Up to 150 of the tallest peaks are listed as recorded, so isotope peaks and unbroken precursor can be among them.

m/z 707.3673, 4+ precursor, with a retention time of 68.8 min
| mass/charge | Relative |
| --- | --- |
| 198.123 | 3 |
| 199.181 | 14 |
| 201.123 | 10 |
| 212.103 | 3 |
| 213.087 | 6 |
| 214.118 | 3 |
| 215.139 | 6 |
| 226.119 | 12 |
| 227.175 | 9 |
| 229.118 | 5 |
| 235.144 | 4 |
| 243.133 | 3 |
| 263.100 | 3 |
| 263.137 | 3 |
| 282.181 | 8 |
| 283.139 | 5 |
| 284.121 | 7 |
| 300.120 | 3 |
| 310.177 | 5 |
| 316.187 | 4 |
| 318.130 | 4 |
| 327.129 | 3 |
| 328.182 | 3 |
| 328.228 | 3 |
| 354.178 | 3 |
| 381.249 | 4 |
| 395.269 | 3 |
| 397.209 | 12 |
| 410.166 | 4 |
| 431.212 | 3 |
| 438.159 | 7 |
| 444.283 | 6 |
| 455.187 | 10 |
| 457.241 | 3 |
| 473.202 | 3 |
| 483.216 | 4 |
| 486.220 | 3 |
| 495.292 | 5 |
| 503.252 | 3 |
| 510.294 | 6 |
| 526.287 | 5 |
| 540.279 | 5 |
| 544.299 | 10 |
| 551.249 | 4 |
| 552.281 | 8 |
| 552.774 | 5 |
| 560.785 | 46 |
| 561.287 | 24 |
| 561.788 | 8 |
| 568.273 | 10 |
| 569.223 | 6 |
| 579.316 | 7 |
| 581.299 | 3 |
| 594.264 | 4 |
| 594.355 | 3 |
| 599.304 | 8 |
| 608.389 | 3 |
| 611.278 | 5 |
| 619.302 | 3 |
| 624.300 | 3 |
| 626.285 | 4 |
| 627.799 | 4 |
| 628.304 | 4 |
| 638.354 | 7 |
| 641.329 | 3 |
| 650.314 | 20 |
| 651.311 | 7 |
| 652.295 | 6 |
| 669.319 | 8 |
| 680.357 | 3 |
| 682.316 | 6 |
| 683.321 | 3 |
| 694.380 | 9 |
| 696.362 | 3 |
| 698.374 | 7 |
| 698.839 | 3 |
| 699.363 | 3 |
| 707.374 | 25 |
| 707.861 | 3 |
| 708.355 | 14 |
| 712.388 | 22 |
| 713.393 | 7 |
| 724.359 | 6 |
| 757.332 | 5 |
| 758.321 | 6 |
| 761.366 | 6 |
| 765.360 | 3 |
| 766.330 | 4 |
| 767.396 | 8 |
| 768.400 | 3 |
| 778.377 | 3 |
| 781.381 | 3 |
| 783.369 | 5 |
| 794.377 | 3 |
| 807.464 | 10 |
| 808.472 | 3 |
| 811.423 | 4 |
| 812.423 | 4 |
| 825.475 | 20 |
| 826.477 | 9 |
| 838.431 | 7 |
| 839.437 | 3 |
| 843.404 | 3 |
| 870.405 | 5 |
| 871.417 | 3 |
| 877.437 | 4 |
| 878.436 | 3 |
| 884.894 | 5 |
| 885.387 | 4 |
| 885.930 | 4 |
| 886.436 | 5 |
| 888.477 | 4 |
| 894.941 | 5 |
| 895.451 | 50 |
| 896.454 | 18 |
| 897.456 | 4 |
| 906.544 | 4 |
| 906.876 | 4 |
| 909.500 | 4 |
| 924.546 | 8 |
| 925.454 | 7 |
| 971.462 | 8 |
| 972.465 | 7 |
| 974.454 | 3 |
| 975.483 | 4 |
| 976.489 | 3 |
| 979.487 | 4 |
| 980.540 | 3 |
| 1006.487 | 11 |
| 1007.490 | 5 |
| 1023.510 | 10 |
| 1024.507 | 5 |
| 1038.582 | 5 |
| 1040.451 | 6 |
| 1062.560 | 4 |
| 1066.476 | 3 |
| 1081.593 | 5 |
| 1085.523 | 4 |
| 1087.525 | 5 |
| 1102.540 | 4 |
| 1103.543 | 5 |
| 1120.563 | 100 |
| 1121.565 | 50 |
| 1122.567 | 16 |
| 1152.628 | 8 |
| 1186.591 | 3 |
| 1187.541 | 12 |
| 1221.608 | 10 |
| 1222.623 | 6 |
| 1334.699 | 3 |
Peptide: ILTTDPALVNPDAGNLTPQGAEQLSYK
Assignment confidence: firm
Runners-up: none found
Intensity explained: 63%
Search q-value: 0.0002
Observed mass: 2825.440 Da
Ion assignments:
- 198.12: int. PQ-CO
- 199.18: a2
- 201.12: int. LS
- 212.10: int. NP
- 213.09: int. DP
- 214.12: int. VN
- 215.14: int. LT
- 226.12: int. PQ
- 227.18: b2
- 282.18: int. PAL
- 283.14: int. PQG
- 300.12: int. TTD-H2O
- 310.18: y2
- 316.19: int. LTT
- 318.13: int. TTD
- 327.13: int. NPD
- 354.18: int. PQGA
- 381.25: int. PALV
- 397.21: y3
- 431.21: int. LTTD
- 455.19: int. PDAGN
- 495.29: int. PALVN
- 503.25: y9-H2O 2+
- 510.29: y4
- 526.29: b5-H2O
- 544.30: b5
- 560.79: y10 2+
- 561.29: y10 2+ isotope
- 561.79: y10 2+ 2nd isotope
- 568.27: int. PDAGNL
- 611.28: int. PQGAEQ
- 638.35: y5
- 694.38: b7-H2O
- 707.37: parent 4+
- 712.39: b7
- 713.39: b7 isotope
- 767.40: y6
- 768.40: y6 isotope
- 807.46: b8-H2O
- 808.47: b8-H2O isotope
- 825.48: b8
- 826.48: b8 isotope
- 838.43: y7
- 839.44: y7 isotope
- 877.44: y8-H2O
- 878.44: y8-H2O isotope
- 885.93: y17-H2O 2+
- 886.44: y17-H2O 2+ isotope
- 894.94: y17 2+
- 895.45: y8
- 896.45: y8 isotope
- 897.46: y8 2nd isotope
- 924.55: b9
- 1006.49: y9-NH3
- 1007.49: y9-NH3 isotope
- 1023.51: y9
- 1024.51: y9 isotope
- 1038.58: b10
- 1103.54: y10-NH3
- 1120.56: y10
- 1121.57: y10 isotope
- 1122.57: y10 2nd isotope
- 1221.61: y11
- 1334.70: y12

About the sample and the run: The origin of the sample is Segatella baroniae B14. Sample conditions: strain: B14; material: cells; medium: M2-B. Digestion of the proteins employed trypsin. Which instrument and fragmentation? Q Exactive HF and HCD.